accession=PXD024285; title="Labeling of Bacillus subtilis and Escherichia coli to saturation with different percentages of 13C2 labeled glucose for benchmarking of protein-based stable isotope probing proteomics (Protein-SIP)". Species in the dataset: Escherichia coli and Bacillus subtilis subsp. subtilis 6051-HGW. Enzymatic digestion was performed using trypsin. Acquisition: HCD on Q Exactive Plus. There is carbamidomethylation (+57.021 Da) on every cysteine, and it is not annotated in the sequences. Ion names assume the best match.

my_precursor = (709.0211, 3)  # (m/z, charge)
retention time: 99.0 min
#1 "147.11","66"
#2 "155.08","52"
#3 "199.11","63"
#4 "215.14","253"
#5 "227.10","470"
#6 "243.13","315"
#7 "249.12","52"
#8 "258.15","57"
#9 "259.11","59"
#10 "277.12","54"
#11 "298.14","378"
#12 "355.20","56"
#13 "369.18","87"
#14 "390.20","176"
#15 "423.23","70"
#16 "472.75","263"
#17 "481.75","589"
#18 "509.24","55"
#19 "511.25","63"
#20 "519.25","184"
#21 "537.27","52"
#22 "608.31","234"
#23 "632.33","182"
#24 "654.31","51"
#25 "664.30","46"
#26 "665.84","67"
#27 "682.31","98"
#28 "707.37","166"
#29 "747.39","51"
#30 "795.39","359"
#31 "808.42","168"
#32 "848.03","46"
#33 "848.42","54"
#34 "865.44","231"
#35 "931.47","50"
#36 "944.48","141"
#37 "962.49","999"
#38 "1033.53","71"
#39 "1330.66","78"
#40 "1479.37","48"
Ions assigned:
y9: 962.49
y9++: 481.75
int(PE): 227.10
int(PEA): 298.14
b6: 795.39
b2: 243.13
y9-H2O++: 472.75
a2: 215.14
y5: 608.31
y8: 865.44
b4: 519.25
b5: 632.33
b3: 390.20
y7: 808.42
y6: 707.37
y9-H2O: 944.48
int(PEAA): 369.18
y13: 1330.66
y10: 1033.53
y3: 423.23
y13++: 665.84
y1: 147.11
int(PE-CO): 199.11
int(EF-H2O): 259.11
y2-H2O: 258.15
int(PGTV): 355.20
int(EF): 277.12
y8-NH3: 848.42
int(EF-CO): 249.12
y4: 537.27
int(PG): 155.08
Suggested sequence: IEFELYPEAAPGTVANFEK
Certainty: firm, 99%
Other contenders: none
Calculated monoisotopic mass: 2124.0415 Da
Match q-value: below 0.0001
Taxon: Bacillus subtilis
Order not shown by the fragments: I1-E2, P7-A9, F17-E18